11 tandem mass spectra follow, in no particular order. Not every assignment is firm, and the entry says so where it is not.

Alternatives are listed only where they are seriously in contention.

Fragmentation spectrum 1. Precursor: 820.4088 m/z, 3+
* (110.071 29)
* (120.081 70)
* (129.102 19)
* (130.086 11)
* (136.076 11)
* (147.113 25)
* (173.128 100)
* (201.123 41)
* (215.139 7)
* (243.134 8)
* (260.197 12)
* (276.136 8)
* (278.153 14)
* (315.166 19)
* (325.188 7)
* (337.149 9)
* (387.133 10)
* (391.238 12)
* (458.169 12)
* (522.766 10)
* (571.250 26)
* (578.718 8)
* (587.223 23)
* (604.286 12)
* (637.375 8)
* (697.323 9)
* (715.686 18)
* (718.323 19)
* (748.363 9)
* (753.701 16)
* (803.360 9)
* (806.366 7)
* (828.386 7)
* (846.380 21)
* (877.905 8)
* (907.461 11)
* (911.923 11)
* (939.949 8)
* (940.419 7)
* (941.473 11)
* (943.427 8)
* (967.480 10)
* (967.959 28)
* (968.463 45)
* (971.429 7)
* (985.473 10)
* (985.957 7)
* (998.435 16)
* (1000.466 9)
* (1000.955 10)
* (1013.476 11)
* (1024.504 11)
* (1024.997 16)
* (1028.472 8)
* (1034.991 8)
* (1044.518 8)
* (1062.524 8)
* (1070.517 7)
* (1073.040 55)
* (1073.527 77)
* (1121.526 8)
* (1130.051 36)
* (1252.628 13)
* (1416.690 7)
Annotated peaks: nothing assigned
Best match: no peptide assigned

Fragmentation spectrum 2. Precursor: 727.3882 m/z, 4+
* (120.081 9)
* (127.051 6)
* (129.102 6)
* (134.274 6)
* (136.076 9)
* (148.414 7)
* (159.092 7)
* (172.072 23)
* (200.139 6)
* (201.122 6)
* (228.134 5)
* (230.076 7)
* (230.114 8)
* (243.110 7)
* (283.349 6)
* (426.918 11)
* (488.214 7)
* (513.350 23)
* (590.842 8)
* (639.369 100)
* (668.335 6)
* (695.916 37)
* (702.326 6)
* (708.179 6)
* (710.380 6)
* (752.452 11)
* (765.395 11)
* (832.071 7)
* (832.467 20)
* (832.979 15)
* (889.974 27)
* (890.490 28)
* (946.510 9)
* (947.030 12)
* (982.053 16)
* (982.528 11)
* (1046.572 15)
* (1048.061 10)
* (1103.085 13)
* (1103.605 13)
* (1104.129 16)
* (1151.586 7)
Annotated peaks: y4 = 513.35; y10++ = 590.84; y11++ +P = 639.37; y12++ +L = 695.92; y13++ +I = 752.45; y14++ +C[Carbamidomethyl] = 832.47; y15++ +D = 889.97; y16++ +L = 946.51; y17++ +A = 982.05; y18++ +E = 1046.57; y19++ +L = 1103.09; b2 +GN = 172.07; b3 +A = 243.11; b6 +SGT = 488.21; int. PTRPTD = 668.34
Best match: GNASGTTLLEALDC[Carbamidomethyl]ILPPTRPTDKPLR
ID confidence: 99%

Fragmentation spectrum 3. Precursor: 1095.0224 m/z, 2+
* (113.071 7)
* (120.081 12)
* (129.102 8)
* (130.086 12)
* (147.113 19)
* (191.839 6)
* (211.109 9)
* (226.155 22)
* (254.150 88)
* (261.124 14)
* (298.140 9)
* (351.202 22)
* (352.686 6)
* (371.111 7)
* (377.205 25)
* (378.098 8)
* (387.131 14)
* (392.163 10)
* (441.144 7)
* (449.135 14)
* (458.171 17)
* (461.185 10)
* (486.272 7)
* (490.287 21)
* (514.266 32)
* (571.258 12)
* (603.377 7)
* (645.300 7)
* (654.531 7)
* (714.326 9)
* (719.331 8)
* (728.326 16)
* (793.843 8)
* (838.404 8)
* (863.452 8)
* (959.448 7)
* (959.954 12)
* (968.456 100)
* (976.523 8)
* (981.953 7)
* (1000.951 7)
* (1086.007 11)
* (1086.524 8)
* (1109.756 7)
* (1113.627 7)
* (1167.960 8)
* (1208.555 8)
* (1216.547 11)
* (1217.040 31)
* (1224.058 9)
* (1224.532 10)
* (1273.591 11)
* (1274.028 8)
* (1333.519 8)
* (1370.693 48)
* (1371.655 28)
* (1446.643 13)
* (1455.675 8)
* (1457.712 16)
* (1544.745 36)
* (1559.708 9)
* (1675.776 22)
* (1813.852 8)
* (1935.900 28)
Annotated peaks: y1 +K = 147.11; y3 +TE = 377.21; y4 +L = 490.29; y5 +I = 603.38; y7 +EM = 863.45; y11 = 1370.69; y12 +S = 1457.71; y13 +S = 1544.75; y14 +M = 1675.78; y14++ = 838.40; y16 +PY = 1935.90; y16++ = 968.46; b2 +[Delta:H(2)C(2)]-IN = 254.15; b3 +P = 351.20; b4 +Y = 514.27; b5 +M = 645.30; b12++ = 728.33; b13++ +M = 793.84; y1-H2O = 129.10; y1-NH3 = 130.09; y16-H2O++ = 959.45; b6-H2O = 714.33; a2 = 226.16; a4 = 486.27; precursor-H2O++ = 1086.01; precursor-NH3++ = 1086.52; int. PY = 261.12; int. PYM = 392.16; y16-H2O++ M+1 = 959.95
Best match: [Delta:H(2)C(2)]-INPYMSSPC[Carbamidomethyl]HIEMILTEK
ID confidence: 85%
Could also be: another sequence or form, probability 15%

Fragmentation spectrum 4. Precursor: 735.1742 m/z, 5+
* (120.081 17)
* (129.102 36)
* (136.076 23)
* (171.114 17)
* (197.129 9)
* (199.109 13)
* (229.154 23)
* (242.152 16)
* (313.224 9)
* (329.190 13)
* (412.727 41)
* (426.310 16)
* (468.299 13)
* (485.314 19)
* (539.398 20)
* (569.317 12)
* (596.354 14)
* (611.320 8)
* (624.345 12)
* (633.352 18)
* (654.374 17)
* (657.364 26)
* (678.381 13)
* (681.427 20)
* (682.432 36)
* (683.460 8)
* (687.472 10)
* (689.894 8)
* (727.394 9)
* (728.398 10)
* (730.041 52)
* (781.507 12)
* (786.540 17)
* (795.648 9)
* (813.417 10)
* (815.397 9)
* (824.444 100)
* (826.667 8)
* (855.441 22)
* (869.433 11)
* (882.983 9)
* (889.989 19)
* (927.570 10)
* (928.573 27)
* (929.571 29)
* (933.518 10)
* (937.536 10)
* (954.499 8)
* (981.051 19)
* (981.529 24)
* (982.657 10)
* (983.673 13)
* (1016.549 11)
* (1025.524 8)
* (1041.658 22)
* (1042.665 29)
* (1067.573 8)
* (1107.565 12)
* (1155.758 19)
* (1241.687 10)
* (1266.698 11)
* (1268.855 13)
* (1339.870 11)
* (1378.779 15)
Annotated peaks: y8 = 855.44; y9 +V = 954.50; y10 +L = 1067.57; y16++ = 869.43; b2 +IQ = 242.15; y1-H2O = 129.10; Imm-F = 120.08; Imm-Y = 136.08
Best match: IQLKPEQFSSYLTSPDVGFSSYELVATPHNTSK as its M+1 isotope
ID confidence: 60%
Could also be: another sequence or form, probability 40%

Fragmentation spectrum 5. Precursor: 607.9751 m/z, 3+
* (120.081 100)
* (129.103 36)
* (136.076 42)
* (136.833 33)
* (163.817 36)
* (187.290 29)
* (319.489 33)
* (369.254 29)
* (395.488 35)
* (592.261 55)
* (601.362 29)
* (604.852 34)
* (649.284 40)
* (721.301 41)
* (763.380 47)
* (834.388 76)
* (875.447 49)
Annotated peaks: y5 = 592.26; y6 +E = 721.30; y7 +L = 834.39; b5 = 649.28; b7 +LL = 875.45; y1-H2O = 129.10; Imm-F = 120.08
Best match: KFEEDLLLLEDQN[Deamidated]SK
ID confidence: 65%
Could also be: KFEEDLLLLEDQ[Deamidated]NSK, probability 25%

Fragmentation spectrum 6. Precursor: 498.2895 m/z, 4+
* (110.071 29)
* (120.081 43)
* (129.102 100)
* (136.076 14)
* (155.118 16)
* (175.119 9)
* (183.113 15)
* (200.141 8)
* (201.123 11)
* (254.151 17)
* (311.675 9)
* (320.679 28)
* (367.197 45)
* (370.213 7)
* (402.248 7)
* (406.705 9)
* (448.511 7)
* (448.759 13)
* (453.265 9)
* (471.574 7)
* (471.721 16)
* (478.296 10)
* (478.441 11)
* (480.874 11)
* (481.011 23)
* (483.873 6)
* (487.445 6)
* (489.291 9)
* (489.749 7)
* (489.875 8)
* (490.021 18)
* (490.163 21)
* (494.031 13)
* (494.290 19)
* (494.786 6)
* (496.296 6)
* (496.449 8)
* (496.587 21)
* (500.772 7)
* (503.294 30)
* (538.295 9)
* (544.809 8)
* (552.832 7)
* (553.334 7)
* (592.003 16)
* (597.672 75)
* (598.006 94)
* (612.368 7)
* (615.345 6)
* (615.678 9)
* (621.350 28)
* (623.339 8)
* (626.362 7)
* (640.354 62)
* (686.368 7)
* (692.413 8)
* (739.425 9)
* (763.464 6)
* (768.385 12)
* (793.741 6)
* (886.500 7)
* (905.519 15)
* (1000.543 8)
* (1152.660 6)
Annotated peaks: y1 +R = 175.12; y3 +NL = 402.25; y4 +T = 503.29; y5 +H = 640.35; y5++ = 320.68; y6 +V = 739.43; y6++ = 370.21; y7 +F = 886.50; y8 +N = 1000.54; y8++ = 500.77; y15+++ = 597.67; y15++++ = 448.51; y16+++ +A = 621.35; b2 +KA = 200.14; b10++ = 552.83; b11++ +F = 626.36; y5-H2O++ = 311.68; b2-NH3 = 183.11; precursor-NH3++++ = 494.03; int. PIRPDI = 692.41; Imm-H = 110.07; Imm-F = 120.08; y15++++ M+1 = 448.76; b10++ M+1 = 553.33; y15+++ M+1 = 598.01
Best match: KAPIRPDIVNFVHTNLR
ID confidence: 99%

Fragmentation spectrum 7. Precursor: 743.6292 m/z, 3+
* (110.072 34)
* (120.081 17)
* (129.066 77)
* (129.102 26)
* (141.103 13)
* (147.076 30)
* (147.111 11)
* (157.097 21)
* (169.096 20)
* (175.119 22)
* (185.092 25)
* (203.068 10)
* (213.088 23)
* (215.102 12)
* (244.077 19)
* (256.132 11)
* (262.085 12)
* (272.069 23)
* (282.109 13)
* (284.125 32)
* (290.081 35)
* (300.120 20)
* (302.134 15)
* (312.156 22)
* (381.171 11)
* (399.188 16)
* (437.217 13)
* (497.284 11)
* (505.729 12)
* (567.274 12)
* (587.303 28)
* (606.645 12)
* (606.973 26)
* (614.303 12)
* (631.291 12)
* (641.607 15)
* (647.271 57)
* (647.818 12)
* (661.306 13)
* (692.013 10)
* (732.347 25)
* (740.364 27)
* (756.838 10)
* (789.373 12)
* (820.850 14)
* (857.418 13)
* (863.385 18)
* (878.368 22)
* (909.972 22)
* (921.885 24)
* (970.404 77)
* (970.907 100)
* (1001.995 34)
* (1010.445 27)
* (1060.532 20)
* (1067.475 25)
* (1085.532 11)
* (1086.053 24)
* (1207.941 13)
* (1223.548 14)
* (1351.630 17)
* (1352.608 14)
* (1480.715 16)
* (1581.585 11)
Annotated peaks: nothing assigned
Best match: no peptide assigned

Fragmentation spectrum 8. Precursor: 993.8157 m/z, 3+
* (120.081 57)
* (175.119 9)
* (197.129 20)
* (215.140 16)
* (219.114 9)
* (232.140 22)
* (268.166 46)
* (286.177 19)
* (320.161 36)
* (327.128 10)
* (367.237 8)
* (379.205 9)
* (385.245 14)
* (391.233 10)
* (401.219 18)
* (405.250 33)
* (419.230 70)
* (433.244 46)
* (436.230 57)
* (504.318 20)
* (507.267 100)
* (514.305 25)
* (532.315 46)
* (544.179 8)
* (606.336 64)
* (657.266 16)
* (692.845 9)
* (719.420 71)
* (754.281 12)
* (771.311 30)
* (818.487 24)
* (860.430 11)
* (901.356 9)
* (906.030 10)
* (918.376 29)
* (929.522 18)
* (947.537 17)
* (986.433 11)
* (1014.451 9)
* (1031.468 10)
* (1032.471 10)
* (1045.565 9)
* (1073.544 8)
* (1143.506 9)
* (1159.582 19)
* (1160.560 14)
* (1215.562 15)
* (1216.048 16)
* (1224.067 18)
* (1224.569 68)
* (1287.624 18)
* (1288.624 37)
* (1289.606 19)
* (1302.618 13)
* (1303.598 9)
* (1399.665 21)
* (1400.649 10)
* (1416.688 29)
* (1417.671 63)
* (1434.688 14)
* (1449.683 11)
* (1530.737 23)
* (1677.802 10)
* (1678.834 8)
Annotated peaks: y1 +R = 175.12; y2 +G = 232.14; y3 +F = 379.21; y4 +G = 436.23; y5 +A = 507.27; y6 +V = 606.34; y7 +L = 719.42; y8 +V = 818.49; y9 +E = 947.54; y11 +N[Ammonia-loss]D = 1159.58; y12 +E = 1288.62; y13 +E = 1417.67; y14 +I = 1530.74; y15 +F = 1677.80; y22++ = 1224.57; b2 +IT = 215.14; b3 +A = 286.18; b4 +F = 433.24; b5 +V = 532.32; b12 = 1302.62; b13 +F = 1449.68; y9-H2O = 929.52; y13-H2O = 1399.67; y13-NH3 = 1400.65; y22-H2O++ = 1215.56; y22-NH3++ = 1216.05; b2-H2O = 197.13; b3-H2O = 268.17; b5-H2O = 514.31; a4 = 405.25; a5 = 504.32; int. AF = 219.11; int. TAF = 320.16; int. PND = 327.13; int. TAFV = 419.23; int. PNDGC[Carbamidomethyl] = 544.18; int. PNDGC[Carbamidomethyl]L = 657.27; Imm-F = 120.08
Best match: ITAFVPNDGC[Carbamidomethyl]LNFIEEN[Ammonia-loss]DEVLVAGFGR
ID confidence: 75%
Could also be: another sequence or form, probability 25%

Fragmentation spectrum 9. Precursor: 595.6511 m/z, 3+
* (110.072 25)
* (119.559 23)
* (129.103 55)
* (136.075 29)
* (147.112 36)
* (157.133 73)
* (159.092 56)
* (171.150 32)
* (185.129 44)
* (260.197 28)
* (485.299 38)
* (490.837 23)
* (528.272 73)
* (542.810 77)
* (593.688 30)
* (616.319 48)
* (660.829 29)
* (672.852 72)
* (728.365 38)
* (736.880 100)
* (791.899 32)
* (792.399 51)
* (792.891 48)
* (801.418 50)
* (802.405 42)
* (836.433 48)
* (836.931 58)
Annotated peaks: y1 +K = 147.11; y2 +L = 260.20; y9++ = 485.30; y10++ +N[Deamidated] = 542.81; y12++ +ME = 672.85; y13++ +Q = 736.88; y15++ +AQ = 836.43; b2 +LA = 185.13; y1-H2O = 129.10; y13-NH3++ = 728.37; y14-H2O++ = 791.90; y14-NH3++ = 792.40; a2 = 157.13; y15++ M+1 = 836.93
Best match: LAQQMEN[Deamidated]RPSVQAALK
ID confidence: 85%
Could also be: LAQQMENRPSVQ[Deamidated]AALK, probability 10%

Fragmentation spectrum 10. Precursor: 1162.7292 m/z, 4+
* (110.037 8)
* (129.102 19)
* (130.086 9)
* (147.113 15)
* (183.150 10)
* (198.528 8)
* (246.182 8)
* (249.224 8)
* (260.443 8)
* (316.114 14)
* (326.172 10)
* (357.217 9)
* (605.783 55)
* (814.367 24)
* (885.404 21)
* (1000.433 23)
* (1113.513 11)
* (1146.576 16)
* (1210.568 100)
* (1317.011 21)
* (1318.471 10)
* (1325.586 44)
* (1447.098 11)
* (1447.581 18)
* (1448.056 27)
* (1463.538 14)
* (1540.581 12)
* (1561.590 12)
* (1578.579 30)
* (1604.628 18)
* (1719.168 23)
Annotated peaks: y1 +K = 147.11; y2 +V = 246.18; y6 = 814.37; y7 +A = 885.40; y8 +D = 1000.43; y9 +L = 1113.51; y10 +P = 1210.57; y10++ = 605.78; y11 +D = 1325.59; b12 = 1463.54; b13 +D = 1578.58; b23++ = 1317.01; b28++ = 1604.63; y1-H2O = 129.10; y1-NH3 = 130.09; y3-H2O = 357.22; y10-CH4SO = 1146.58; int. EGE = 316.11; int. LDP = 326.17
Best match: KWSLEDDDDDEDDPAEAEKEGNEMEGEELDPLDAYM[Oxidation]EEVK as its M+2 isotope
ID confidence: 80%
Could also be: KWSLEDDDDDEDDPAEAEKEGN[Deamidated]EMEGEELDPLDAYM[Oxidation]EEVK as its M+1 isotope, probability 5%

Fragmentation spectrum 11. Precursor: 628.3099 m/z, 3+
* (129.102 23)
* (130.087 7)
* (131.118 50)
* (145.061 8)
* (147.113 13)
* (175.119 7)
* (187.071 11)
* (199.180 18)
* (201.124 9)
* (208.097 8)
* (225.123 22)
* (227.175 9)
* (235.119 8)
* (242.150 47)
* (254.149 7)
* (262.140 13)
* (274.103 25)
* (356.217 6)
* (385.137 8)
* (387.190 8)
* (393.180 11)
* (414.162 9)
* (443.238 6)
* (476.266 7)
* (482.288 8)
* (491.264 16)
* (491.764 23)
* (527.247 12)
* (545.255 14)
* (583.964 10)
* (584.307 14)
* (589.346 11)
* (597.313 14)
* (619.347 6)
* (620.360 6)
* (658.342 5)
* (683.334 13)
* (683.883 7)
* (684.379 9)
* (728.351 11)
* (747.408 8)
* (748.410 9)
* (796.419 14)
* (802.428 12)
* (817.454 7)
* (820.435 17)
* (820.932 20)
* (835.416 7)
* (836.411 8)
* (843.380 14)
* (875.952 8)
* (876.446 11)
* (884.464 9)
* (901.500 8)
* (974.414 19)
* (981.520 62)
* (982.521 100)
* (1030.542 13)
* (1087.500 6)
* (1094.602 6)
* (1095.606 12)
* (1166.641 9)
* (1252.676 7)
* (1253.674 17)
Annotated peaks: y1 +R = 175.12; y4 +GHI = 482.29; y5 +N[Deamidated] = 597.31; y6 +M = 728.35; y7 +D = 843.38; y8 +M = 974.41; y9 +L = 1087.50; b6 = 683.33; b7 +I = 796.42; a2 = 201.12
Best match: DIKPDNILMDMN[Deamidated]GHIR
ID confidence: 90%

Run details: Sample species: Homo sapiens. The study asks how the deubiquitinase JOSD2 promotes non-small cell lung cancer growth, and it identifies LKB1 as a substrate whose kinase activity JOSD2 suppresses. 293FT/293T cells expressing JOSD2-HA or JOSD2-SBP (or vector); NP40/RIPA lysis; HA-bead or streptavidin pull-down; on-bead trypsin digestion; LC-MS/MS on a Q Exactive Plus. The sample: material: cell lysate affinity pull-down. Digestion protease: trypsin. Data were collected with HCD fragmentation on Q Exactive Plus.